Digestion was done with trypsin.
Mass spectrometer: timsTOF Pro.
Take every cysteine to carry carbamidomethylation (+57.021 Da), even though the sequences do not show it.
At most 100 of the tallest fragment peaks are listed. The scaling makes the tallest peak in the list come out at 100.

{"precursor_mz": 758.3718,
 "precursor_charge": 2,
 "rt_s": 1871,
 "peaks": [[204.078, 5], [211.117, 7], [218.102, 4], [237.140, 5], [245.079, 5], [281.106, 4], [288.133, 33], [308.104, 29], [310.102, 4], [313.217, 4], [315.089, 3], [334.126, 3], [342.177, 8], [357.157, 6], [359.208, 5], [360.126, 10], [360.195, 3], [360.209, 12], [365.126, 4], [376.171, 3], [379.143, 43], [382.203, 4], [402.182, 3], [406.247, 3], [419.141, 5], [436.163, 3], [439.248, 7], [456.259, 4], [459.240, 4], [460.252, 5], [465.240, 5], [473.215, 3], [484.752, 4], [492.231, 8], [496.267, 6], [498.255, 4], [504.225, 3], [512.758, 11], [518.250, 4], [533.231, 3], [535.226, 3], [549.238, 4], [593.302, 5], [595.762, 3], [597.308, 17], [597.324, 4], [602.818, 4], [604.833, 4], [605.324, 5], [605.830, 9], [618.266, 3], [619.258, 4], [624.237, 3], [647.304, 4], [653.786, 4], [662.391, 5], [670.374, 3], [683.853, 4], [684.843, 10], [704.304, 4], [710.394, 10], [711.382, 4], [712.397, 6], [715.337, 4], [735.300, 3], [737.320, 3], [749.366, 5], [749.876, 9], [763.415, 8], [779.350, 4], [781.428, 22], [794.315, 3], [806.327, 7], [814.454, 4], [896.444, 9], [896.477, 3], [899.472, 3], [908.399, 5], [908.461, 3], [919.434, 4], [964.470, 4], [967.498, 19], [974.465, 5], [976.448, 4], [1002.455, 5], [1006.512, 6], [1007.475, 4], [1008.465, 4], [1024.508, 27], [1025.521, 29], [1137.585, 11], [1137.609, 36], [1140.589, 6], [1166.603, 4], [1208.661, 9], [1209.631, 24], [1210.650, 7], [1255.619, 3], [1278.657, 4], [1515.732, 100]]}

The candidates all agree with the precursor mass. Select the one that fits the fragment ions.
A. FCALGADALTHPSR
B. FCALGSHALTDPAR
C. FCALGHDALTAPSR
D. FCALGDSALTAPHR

FCALGADALTHPSR, choice A. The number of matched b and y ions is 19 for A, 11 for B, 12 for C and 11 for D.

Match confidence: 99%
Labelled peaks:
1515.732 prec+
379.143 b3+
1137.609 y11+
308.104 b2+
1024.508 y10+
781.428 y7+
967.498 y9+
597.308 y5+
512.758 y10++
710.394 y6+
684.843 y13++
896.444 y8+
1208.661 y12+
763.415 y7-H2O+
342.177 y3-NH3+
492.231 b4+
496.267 y4+
1006.512 y10-H2O+
359.208 y3+
1002.455 b10-H2O+
749.366 prec-H2O++
604.833 y12++
919.434 b9+
1007.475 y10-NH3+
549.238 b5+
402.182 int CALG
735.300 b7+